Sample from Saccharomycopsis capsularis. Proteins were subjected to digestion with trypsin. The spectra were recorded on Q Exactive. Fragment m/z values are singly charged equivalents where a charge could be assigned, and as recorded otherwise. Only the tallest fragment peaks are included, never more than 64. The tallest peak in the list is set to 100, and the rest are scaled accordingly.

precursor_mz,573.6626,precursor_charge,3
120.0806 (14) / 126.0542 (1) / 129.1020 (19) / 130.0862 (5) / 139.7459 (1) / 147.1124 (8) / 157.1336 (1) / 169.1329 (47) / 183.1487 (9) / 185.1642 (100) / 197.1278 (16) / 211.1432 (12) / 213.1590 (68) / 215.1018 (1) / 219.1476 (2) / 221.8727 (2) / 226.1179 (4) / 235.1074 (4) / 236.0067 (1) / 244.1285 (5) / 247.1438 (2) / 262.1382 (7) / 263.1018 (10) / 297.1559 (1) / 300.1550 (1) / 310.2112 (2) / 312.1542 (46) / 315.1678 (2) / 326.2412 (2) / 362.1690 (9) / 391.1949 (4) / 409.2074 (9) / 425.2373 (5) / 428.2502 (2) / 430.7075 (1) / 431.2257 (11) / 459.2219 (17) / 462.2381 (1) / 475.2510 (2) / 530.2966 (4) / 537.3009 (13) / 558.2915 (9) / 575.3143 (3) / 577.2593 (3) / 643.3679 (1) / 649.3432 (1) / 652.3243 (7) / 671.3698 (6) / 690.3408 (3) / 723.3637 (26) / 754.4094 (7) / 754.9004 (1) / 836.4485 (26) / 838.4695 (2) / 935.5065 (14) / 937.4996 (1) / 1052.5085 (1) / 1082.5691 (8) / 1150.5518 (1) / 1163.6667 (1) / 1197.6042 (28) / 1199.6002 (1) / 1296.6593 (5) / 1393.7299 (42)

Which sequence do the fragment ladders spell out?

The precursor sits at m/z 573.6626 with charge 3+, so the neutral mass is 1717.966 Da.

y series | from C-terminus | start H2O + H+ (19.018):
y1 147.1124: +128.0946 = K
y2 262.1382: +115.0258 = D
y3 409.2074: +147.0692 = F
y4 537.3009: +128.0935 = K
y5 652.3243: +115.0234 = D
y6 723.3637: +71.0394 = A
y7 836.4485: +113.0848 = L/I
y8 935.5065: +99.0580 = V
y9 1082.5691: +147.0626 = F
y10 1197.6042: +115.0351 = D
y11 1296.6593: +99.0551 = V
y12 1393.7299: +97.0706 = P
From the final y ion to the full peptide (MH+): 325.24 = a gap, left open

b series, N-terminal residue first, counted from a proton (1.007):
b2 213.1590: +212.1517 = a gap (could be L/I + V, in either order)
b3 326.2412: +113.0822 = L/I

Combined: <212.1517>LPVDFVLADKFDK. These steps give only the mass of each gap. Mass does not tell L from I, so L stands for either.

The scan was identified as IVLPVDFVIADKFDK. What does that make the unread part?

The gap of 212.1517 is IV, calculated 212.152.
Whole peptide: calculated 1717.965 Da, measured 1717.966.

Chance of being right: 0.99
Peaks accounted for:
- 147.1124: y(1)
- 262.1382: y(2)
- 409.2074: y(3)
- 537.3009: y(4)
- 652.3243: y(5)
- 723.3637: y(6)
- 836.4485: y(7)
- 935.5065: y(8)
- 1082.5691: y(9)
- 1197.6042: y(10)
- 1296.6593: y(11)
- 1393.7299: y(12)
- 213.1590: b(2)
- 326.2412: b(3)
- 129.1020: y(1)-H2O
- 130.0862: y(1)-NH3
- 244.1285: y(2)-H2O
- 391.1949: y(3)-H2O
- 185.1642: a(2)
- 169.1329: int PV-CO
- 183.1487: int LP-CO
- 197.1278: int PV
- 211.1432: int LP
- 215.1018: int VD
- 219.1476: int FV-CO
- 235.1074: int DF-CO
- 247.1438: int FV
- 263.1018: int DF
- 300.1550: int IAD
- 310.2112: int VLP
- 312.1542: int PVD
- 362.1690: int VDF
- 425.2373: int LPVD
- 428.2502: int IADK
- 459.2219: int PVDF
- 475.2510: int DFVI
- 558.2915: int PVDFV
- 671.3698: int PVDFVI
- 120.0806: imm(F)